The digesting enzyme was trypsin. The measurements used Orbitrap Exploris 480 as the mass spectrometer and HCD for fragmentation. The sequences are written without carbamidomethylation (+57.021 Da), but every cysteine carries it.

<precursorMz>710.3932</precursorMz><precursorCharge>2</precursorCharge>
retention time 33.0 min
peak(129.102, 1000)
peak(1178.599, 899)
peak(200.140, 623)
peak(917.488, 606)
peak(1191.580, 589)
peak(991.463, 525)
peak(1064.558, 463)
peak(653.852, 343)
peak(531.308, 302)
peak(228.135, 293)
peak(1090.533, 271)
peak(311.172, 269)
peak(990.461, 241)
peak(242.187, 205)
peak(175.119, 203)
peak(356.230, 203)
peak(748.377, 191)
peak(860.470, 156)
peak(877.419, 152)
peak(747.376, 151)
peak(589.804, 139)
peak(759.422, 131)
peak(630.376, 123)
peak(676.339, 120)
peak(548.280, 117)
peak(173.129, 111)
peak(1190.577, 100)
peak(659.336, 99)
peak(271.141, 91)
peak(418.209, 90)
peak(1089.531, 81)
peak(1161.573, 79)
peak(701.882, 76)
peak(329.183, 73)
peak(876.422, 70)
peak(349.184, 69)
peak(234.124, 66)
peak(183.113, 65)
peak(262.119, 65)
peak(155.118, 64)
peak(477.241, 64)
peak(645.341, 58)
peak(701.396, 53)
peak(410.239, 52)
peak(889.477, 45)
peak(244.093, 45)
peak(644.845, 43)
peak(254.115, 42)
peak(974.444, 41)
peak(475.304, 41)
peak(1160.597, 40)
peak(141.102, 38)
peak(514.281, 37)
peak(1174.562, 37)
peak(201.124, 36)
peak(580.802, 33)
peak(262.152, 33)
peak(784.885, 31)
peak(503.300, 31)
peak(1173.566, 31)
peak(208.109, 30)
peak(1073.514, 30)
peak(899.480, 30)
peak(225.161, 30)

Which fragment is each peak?
175.119: y1 | 531.308: y4 | 630.376: y5 | 759.422: y6 | 860.470: y7 | 917.488: y8 | 1064.558: y9 | 1178.599: y10 | 589.804: y10++ | 653.852: y11++ | 242.187: b2 | 356.230: b3 | 503.300: b4 | 889.477: b8 | 514.281: y4-NH3 | 899.480: y8-H2O | 1160.597: y10-H2O | 1161.573: y10-NH3 | 580.802: y10-H2O++ | 644.845: y11-H2O++ | 645.341: y11-NH3++ | 225.161: b2-NH3 | 475.304: a4 | 701.882: p-NH3++ | 234.124: internal-NF-CO | 262.119: internal-NF

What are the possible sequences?
IKNFGTEVPMKR
Confidence in the match: 0.99
Apparently also in the isolation window: NITVNEAQAQSSR [z=2] - 228.135: b2 | 262.152: y2 | 329.183: b3 | 349.184: y3 | 477.241: y4 | 548.280: y5 | 676.339: y6 | 747.376: y7 | 876.422: y8 | 990.461: y9 | 1089.531: y10 | 1190.577: y11